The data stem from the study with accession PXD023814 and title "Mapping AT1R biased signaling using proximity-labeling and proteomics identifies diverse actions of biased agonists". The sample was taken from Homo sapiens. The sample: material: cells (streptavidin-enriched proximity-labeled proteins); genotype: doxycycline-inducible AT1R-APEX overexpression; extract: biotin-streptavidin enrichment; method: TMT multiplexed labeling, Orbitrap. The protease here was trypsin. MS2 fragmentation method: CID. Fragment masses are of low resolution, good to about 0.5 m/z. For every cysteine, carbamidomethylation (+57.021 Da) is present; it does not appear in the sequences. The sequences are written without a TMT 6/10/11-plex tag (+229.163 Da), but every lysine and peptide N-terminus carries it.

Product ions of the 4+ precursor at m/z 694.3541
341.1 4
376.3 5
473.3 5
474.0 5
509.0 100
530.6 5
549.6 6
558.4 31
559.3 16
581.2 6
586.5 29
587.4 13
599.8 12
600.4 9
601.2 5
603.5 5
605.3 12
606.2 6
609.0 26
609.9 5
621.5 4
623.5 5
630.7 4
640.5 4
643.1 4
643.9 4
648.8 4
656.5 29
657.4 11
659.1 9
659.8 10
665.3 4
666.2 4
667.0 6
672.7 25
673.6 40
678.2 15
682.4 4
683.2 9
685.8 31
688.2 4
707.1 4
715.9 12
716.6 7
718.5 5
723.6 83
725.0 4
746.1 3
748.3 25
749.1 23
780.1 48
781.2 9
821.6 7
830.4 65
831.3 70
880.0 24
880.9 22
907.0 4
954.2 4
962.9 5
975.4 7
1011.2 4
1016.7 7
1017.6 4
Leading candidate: M(ox)VEPENAVTITPLRPEDDYSPR
How sure: probable
Mods: oxidation on M1; Monoisotopic mass: 2773.3796 Da; Precursor error: +2.8 ppm; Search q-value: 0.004; Precursor neutral mass: 2773.387 Da
Assignments: 341.1 y3-H2O, 558.4 b8++, 605.3 b3, 606.2 b3 iso1, 672.7 y11++, 715.9 b11++, 723.6 y12++, 780.1 y13++, 830.4 y14++, 831.3 b5, 880.0 y15++